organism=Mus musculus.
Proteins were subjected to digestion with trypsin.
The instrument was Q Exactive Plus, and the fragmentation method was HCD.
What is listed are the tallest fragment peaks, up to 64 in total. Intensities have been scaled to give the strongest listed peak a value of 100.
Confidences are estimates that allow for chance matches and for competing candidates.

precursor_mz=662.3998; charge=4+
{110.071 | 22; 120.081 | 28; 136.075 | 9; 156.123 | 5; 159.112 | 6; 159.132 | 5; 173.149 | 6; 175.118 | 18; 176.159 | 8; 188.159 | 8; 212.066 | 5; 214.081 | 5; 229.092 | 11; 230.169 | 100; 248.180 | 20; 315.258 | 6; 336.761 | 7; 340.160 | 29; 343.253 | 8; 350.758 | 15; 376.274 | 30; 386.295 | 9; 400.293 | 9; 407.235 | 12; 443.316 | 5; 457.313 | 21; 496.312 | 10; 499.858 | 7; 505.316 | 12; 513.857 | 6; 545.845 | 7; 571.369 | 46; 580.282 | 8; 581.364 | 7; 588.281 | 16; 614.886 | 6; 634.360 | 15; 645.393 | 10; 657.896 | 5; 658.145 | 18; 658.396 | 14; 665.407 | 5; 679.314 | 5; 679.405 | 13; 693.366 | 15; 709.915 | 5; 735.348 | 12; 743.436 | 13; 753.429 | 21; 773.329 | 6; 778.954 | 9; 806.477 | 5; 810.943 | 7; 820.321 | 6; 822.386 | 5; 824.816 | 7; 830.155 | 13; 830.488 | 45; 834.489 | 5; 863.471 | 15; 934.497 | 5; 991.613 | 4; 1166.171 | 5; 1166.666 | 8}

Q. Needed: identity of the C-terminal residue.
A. K = lysine.

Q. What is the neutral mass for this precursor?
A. 2645.570 Da = 4 × (m/z − 1.00728).

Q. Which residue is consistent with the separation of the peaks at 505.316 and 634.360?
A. Subtraction gives 129.044, which matches the residue mass of glutamate (E) (129.043).

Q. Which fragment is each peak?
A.
376.274,y1
505.316,y2
634.360,y3
991.613,y4
496.312,y4^2
545.845,y5^2
581.364,y6^2
645.393,y7^2
709.915,y8^2
753.429,y9^2
810.943,y10^2
343.253,b1
350.758,b2^2
400.293,b3^2
457.313,b4^2
513.857,b5^2
571.369,b6^2
614.886,b7^2
679.405,b8^2
743.436,b9^2
778.954,b10^2
315.258,a1
657.896,parent-H2O^4
658.145,parent-NH3^4
230.169,tag ion
658.396,parent-NH3^4 13C

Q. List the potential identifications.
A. (+229.16)-LK(+229.16)VNLDSEQAVK(+229.16)EEK(+229.16) (prob. 99%)

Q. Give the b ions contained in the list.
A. b1, b2, b3, b4, b5, b6, b7, b8, b9 and b10.